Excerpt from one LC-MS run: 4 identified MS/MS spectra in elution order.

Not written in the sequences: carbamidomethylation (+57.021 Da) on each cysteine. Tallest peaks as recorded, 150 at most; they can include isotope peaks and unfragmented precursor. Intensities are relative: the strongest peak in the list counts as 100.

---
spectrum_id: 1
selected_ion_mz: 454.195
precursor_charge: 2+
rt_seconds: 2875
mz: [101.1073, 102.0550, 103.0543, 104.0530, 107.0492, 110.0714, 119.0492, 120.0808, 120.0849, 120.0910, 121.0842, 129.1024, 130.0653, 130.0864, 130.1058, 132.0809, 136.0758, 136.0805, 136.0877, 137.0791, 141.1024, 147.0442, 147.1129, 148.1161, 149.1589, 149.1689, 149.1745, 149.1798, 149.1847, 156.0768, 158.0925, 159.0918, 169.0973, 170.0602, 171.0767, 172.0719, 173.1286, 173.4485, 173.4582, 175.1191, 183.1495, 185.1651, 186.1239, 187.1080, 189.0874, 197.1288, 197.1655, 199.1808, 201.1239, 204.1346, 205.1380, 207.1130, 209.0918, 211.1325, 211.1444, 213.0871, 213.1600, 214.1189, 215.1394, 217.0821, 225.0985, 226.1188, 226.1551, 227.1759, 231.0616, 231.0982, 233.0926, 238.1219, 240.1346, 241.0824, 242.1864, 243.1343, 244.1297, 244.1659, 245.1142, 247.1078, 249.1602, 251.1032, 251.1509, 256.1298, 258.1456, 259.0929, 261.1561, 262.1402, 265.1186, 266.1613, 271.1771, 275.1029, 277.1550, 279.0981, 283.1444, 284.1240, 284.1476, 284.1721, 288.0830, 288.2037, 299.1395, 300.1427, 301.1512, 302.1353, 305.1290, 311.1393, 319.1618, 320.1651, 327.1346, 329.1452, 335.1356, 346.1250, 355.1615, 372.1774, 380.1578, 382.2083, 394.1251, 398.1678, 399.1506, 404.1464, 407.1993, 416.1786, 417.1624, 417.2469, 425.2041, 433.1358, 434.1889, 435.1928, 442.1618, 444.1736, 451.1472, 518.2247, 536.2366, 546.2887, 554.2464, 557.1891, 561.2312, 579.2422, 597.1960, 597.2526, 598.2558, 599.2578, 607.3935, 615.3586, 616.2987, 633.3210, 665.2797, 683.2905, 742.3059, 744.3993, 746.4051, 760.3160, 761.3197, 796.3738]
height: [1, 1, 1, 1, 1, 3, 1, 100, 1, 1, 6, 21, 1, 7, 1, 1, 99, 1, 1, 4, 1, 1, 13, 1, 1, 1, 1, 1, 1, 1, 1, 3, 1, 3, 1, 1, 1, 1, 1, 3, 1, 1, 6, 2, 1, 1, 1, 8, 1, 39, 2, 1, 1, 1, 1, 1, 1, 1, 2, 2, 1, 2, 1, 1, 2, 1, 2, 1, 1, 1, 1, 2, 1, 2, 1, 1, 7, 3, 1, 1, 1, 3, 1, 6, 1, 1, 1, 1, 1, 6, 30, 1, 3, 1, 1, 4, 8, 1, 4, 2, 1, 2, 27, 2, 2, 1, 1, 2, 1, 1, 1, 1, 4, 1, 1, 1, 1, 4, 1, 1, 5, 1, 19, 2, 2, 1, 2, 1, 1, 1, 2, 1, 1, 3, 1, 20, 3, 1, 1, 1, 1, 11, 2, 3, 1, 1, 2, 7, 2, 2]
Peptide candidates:
#1 FYYDDGK (firm, 99%)
Fragment annotation: 101.1073: immonium K; 120.0808: immonium F; 121.0842: immonium F iso1; 129.1024: y1-H2O; 130.0864: y1-NH3; 130.1058: y1-H2O iso1; 136.0758: immonium Y; 137.0791: immonium Y iso1; 147.1129: y1; 148.1161: y1 iso1; 186.1239: y2-H2O; 187.1080: y2-NH3; 204.1346: y2; 205.1380: y2 iso1; 231.0616: internal DD; 251.1032: internal YD-CO; 279.0981: internal YD; 283.1444: a2; 284.1476: a2 iso1; 288.0830: internal DDG; 299.1395: internal YY-CO; 300.1427: internal YY-CO iso1; 301.1512: y3-H2O; 302.1353: y3-NH3; 311.1393: b2; 319.1618: y3; 320.1651: y3 iso1; 327.1346: internal YY; 394.1251: internal YDD; 416.1786: y4-H2O; 417.1624: y4-NH3; 434.1889: y4; 435.1928: y4 iso1; 442.1618: internal YYD; 451.1472: internal YDDG; 557.1891: internal YYDD; 579.2422: y5-H2O; 597.2526: y5; 598.2558: y5 iso1; 599.2578: y5 iso2; 742.3059: y6-H2O; 760.3160: y6; 761.3197: y6 iso1

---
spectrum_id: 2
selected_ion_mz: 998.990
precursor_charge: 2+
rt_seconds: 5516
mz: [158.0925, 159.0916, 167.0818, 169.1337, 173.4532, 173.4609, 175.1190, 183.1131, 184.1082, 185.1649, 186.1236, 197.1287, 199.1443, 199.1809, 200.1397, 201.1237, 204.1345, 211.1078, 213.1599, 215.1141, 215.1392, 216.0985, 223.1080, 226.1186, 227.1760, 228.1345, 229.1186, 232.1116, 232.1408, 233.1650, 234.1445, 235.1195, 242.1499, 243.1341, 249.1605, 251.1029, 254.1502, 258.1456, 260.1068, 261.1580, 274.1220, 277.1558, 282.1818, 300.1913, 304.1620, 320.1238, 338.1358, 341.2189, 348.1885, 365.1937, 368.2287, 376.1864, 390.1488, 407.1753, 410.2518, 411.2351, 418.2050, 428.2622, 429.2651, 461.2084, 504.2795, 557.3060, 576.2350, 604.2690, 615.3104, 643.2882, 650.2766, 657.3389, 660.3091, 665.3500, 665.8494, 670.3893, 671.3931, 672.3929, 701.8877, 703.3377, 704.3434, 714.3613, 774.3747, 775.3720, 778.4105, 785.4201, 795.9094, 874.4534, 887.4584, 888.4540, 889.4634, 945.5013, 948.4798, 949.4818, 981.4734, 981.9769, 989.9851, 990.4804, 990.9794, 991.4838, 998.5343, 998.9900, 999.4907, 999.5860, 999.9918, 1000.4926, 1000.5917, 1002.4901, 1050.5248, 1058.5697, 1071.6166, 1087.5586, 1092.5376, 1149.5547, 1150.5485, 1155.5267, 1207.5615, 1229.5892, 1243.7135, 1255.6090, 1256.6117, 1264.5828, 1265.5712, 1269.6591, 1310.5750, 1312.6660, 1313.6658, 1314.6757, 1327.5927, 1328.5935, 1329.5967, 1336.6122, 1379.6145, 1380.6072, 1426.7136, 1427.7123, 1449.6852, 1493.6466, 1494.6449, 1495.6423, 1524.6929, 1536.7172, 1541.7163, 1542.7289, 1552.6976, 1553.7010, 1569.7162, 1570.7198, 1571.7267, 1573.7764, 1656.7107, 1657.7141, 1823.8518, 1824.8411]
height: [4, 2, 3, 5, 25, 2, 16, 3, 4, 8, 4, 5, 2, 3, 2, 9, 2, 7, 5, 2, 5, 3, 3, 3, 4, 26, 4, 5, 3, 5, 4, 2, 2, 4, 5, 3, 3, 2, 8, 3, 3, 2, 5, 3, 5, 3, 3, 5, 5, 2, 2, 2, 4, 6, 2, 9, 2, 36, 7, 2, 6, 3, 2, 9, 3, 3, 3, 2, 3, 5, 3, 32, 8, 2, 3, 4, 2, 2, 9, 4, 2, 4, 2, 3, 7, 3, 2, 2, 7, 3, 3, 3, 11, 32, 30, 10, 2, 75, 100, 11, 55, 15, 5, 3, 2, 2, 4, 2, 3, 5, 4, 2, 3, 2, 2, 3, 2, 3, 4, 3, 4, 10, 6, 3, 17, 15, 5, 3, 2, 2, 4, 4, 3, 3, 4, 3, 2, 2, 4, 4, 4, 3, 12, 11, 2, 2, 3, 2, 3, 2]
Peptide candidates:
#1 QMFFNPQRYDLEPVGR (firm, 99%)
Fragment annotation: 158.0925: y1-NH3; 169.1337: internal PV-CO; 175.1190: y1; 197.1287: internal PV; 201.1237: internal DL-CO; 215.1141: y2-NH3; 215.1392: internal LE-CO; 226.1186: internal PQ; 229.1186: internal DL; 232.1116: a2; 232.1408: y2; 243.1341: internal LE; 254.1502: internal PVG; 260.1068: b2; 390.1488: b3-NH3; 407.1753: b3; 410.2518: y4-H2O; 411.2351: y4-NH3; 428.2622: y4; 429.2651: y4 iso1; 557.3060: y5; 650.2766: b5-H2O; 660.3091: internal PQRYD; 665.3500: y11^2; 665.8494: y11^2 iso1; 670.3893: y6; 671.3931: y6 iso1; 672.3929: y6 iso2; 785.4201: y7; 795.9094: y13^2; 948.4798: y8; 949.4818: y8 iso1; 989.9851: p-H2O^2; 990.4804: p-NH3^2; 990.9794: p-NH3^2 iso1; 991.4838: p-NH3^2 iso2; 998.9900: p^2; 999.4907: p^2 iso1; 999.9918: p^2 iso2; 1000.4926: p^2 iso3; 1087.5586: y9-NH3; 1310.5750: b10-NH3; 1312.6660: y11-NH3; 1313.6658: y11-NH3 iso1; 1314.6757: y11-NH3 iso2; 1327.5927: b10; 1328.5935: b10 iso1; 1329.5967: b10 iso2; 1426.7136: y12-NH3; 1427.7123: y12-NH3 iso1; 1541.7163: a12; 1542.7289: a12 iso1; 1552.6976: b12-NH3; 1553.7010: b12-NH3 iso1; 1569.7162: b12; 1570.7198: b12 iso1; 1571.7267: b12 iso2; 1573.7764: y13-NH3

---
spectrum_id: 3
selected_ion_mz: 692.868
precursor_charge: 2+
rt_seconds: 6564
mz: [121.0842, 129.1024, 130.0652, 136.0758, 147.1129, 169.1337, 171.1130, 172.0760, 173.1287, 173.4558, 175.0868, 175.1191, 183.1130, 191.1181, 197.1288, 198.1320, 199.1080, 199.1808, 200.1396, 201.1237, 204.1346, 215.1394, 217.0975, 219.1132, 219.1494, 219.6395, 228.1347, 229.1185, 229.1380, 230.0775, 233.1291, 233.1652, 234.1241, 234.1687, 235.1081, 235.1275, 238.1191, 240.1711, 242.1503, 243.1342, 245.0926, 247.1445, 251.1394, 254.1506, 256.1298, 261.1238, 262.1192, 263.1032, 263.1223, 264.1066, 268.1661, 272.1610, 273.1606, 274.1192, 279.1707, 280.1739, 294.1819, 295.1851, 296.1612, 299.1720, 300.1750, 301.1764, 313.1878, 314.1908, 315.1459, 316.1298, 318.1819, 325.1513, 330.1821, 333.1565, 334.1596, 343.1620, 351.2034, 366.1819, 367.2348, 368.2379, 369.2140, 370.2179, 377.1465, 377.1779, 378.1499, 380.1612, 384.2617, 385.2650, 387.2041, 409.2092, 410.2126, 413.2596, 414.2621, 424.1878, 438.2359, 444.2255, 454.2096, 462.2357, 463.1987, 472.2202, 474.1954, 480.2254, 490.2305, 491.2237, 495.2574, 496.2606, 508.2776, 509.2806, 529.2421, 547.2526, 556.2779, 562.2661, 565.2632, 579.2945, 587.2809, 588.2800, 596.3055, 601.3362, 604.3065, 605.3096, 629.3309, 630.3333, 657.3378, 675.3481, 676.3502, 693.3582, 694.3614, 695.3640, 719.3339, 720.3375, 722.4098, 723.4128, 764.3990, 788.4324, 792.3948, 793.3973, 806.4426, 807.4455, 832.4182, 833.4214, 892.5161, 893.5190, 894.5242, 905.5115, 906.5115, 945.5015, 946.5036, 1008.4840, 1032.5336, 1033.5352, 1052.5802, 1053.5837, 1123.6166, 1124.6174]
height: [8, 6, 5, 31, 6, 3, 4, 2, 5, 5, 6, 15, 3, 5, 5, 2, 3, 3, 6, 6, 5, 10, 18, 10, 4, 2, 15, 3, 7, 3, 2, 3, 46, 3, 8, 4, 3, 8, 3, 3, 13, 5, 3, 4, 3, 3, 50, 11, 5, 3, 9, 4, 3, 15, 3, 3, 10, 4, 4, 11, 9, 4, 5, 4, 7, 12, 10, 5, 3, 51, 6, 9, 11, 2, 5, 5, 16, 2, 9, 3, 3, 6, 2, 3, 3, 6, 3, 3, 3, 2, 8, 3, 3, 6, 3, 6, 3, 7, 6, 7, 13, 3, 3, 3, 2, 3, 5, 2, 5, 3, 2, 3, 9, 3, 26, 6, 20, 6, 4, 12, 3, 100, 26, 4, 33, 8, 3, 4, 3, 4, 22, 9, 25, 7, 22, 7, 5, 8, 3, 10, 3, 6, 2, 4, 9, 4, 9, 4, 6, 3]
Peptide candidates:
#1 NFAFVIPTGSFGK (firm, 99%)
Fragment annotation: 129.1024: y1-H2O; 147.1129: y1; 204.1346: y2; 234.1241: a2; 235.1275: a2 iso1; 238.1191: internal PTG-H2O; 245.0926: b2-NH3; 256.1298: internal PTG; 262.1192: b2; 263.1223: b2 iso1; 315.1459: b3-H2O; 316.1298: b3-NH3; 318.1819: internal AFV; 333.1565: b3; 334.1596: b3 iso1; 343.1620: internal PTGS; 351.2034: y3; 366.1819: internal FAF; 369.2140: internal IPTG; 370.2179: internal IPTG iso1; 438.2359: y4; 463.1987: b4-NH3; 480.2254: b4; 490.2305: internal PTGSF; 495.2574: y5; 496.2606: y5 iso1; 547.2526: internal PTGSFG; 562.2661: b5-NH3; 579.2945: b5; 596.3055: y6; 675.3481: b6-NH3; 676.3502: b6-NH3 iso1; 788.4324: y8-H2O; 806.4426: y8; 807.4455: y8 iso1; 905.5115: y9; 906.5115: y9 iso1; 1052.5802: y10; 1053.5837: y10 iso1; 1123.6166: y11; 1124.6174: y11 iso1

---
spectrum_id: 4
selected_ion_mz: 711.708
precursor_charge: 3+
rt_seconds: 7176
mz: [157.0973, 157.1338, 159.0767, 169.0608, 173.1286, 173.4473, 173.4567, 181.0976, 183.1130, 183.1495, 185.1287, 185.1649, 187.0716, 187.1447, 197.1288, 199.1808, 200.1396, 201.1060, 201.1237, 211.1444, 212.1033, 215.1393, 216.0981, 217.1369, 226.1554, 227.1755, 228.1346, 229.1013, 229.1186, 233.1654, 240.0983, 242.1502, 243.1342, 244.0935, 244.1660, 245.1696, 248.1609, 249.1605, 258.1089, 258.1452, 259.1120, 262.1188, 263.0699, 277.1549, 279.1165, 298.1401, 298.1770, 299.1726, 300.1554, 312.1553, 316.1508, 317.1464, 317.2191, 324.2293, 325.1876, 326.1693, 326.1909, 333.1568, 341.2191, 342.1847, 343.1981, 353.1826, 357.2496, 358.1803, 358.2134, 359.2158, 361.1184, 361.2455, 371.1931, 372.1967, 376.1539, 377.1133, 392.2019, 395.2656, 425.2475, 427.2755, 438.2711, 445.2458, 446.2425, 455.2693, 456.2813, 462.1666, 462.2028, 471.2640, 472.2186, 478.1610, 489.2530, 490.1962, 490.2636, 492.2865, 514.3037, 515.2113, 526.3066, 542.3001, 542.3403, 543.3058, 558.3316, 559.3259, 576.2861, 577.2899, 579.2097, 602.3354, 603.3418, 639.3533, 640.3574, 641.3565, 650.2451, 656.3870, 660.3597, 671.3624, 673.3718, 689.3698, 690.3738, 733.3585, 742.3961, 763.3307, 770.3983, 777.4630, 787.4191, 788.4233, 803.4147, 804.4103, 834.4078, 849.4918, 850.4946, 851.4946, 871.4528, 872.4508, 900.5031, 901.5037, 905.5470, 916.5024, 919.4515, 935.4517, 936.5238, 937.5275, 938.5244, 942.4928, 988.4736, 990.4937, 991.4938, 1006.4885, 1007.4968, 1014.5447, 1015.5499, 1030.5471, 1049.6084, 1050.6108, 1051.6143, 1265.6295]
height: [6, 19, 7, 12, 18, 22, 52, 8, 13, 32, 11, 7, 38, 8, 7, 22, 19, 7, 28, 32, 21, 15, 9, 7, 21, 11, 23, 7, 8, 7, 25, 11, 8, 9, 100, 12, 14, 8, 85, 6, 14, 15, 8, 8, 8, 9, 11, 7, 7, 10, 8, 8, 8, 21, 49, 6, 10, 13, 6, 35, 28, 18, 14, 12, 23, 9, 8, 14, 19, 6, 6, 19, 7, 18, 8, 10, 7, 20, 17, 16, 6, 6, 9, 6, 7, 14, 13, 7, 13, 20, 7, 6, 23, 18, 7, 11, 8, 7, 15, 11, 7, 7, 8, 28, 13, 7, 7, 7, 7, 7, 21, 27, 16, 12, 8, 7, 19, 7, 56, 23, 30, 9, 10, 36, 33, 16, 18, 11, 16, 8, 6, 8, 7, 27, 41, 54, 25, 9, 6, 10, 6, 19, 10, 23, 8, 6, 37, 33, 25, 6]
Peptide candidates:
#1 MPLIAFNINLATTNM(ox)DIPK (firm, 99%)
Fragment annotation: 201.1060: a2; 226.1554: y2-H2O; 229.1013: b2; 244.1660: y2; 245.1696: y2 iso1; 299.1726: internal NLA; 317.1464: internal TTN; 324.2293: internal PLI; 326.1693: internal DIP; 333.1568: internal AFN; 341.2191: internal INL; 342.1847: b3; 357.2496: y3; 358.1803: y6-H2O^2; 376.1539: internal M(ox)DI; 377.1133: internal NM(ox)D; 395.2656: internal PLIA; 427.2755: a4; 446.2425: internal IAFN; 455.2693: b4; 478.1610: internal TNM(ox)D; 490.1962: internal NM(ox)DI; 526.3066: b5; 673.3718: b6; 690.3738: p-CH4SO^3; 733.3585: y6; 770.3983: b7-NH3; 787.4191: b7; 788.4233: b7 iso1; 834.4078: y7; 871.4528: y8-CH4SO; 872.4508: y8-CH4SO iso1; 900.5031: b8; 901.5037: b8 iso1; 935.4517: y8; 942.4928: y9-CH4SO; 988.4736: y9-H2O; 1006.4885: y9; 1007.4968: y9 iso1; 1014.5447: b9; 1015.5499: b9 iso1
Another precursor seems to contribute: EGAIISPIFMLTK [z=2] - 187.0716: b2; 248.1609: y2; 258.1089: b3; 361.2455: y3; 371.1931: b4; 492.2865: y4; 639.3533: y5; 849.4918: y7; 936.5238: y8; 1049.6084: y9

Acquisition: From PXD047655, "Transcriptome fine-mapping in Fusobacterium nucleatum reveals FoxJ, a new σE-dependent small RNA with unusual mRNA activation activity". The sample was sourced from Fusobacterium nucleatum subsp. nucleatum ATCC 23726. Sample details: strain: ATCC 23726; material: cells; genome: NZ_CP028109.1. The protein sample was treated with trypsin for digestion. Run on Orbitrap Fusion, fragmented with HCD.